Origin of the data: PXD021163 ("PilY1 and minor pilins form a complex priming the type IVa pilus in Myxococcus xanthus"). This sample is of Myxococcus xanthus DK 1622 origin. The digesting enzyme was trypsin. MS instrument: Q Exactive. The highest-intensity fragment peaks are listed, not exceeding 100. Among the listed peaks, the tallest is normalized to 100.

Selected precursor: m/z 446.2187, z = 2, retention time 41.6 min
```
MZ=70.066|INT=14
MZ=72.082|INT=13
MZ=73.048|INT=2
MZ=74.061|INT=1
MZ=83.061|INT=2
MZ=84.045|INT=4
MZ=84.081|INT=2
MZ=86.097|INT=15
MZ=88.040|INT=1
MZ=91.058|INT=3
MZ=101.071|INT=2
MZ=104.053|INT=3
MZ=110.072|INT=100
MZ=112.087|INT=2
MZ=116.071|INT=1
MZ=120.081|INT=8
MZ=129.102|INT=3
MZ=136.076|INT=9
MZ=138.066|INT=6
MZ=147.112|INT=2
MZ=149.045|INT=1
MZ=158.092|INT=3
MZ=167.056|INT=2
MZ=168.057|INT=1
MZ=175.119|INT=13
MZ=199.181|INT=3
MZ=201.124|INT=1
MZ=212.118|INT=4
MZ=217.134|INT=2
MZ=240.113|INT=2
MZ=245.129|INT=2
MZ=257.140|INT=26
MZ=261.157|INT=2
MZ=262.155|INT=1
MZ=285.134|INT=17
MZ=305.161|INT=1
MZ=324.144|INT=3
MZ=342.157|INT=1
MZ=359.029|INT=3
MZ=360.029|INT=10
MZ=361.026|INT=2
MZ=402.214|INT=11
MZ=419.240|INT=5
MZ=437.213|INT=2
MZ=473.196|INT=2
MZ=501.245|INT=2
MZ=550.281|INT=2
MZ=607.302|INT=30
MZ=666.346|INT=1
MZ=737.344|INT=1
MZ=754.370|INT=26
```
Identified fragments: {"y1": 175.119, "y3": 419.240, "y4": 550.281, "y5": 607.302, "y6": 754.370, "b2": 285.134, "b3": 342.157, "b4": 473.196, "y1-NH3": 158.092, "y2-NH3": 305.161, "y3-NH3": 402.214, "y6-NH3": 737.344, "b3-H2O": 324.144, "a2": 257.140, "precursor-H2O++": 437.213, "internal PF-CO": 217.134, "internal PF": 245.129, "immonium P": 70.066, "immonium M": 104.053, "immonium H": 110.072, "immonium R-NH3": 112.087, "immonium F": 120.081}
Plausible peptides:
#1 HFGMPFR, probability 99%
Elemental formula: C42H58N12O8S
Calculated mass: 890.4221 Da
Share of listed intensity explained: 73%
Bonds covered: 5 of 6
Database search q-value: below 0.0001
Protein match: Large ribosomal subunit protein uL5 (rplE, Q1D763)
Position in protein: 167-173
Protein's organism: Myxococcus xanthus
Measured neutral mass: 890.423 Da
Residues whose order the peaks leave open: P5-F6